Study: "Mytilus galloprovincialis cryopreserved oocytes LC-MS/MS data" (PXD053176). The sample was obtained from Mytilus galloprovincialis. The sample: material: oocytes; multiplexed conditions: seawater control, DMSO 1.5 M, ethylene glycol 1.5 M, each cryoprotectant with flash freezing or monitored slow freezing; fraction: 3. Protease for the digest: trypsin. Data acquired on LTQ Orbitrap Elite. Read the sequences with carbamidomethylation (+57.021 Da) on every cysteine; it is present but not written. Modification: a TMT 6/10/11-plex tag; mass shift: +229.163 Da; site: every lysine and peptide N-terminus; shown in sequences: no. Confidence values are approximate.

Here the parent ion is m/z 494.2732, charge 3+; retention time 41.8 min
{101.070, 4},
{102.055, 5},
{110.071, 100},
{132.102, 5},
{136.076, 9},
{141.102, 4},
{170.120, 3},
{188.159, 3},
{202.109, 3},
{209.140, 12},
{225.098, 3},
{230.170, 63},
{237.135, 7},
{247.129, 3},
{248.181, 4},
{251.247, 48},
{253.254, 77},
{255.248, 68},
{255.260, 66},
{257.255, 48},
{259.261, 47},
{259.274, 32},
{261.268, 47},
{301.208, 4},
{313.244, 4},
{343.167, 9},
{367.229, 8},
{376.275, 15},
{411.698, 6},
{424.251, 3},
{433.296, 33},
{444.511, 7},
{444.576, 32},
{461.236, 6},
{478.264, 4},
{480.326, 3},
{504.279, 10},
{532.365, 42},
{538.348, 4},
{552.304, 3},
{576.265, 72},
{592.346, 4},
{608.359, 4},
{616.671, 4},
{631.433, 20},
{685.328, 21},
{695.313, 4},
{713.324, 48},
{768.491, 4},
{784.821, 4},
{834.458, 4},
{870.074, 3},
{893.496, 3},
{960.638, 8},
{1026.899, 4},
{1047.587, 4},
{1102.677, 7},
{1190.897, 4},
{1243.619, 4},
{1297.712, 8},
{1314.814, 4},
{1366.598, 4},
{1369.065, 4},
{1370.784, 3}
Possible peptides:
#1 ACDHHVVGK: 99%
Theoretical neutral mass: 1479.8022 Da
Mass error: -3.0 ppm
Bonds covered: 8 of 8
Taxon: Mytilus galloprovincialis
Peak identities: 376.275 (y1+), 433.296 (y2+), 532.365 (y3+), 631.433 (y4+), 768.491 (y5+), 301.208 (b1+), 461.236 (b2+), 576.265 (b3+), 713.324 (b4+), 695.313 (b4-H2O+), 685.328 (a4+), 110.071 (imm H), 230.170 (cleaved tag)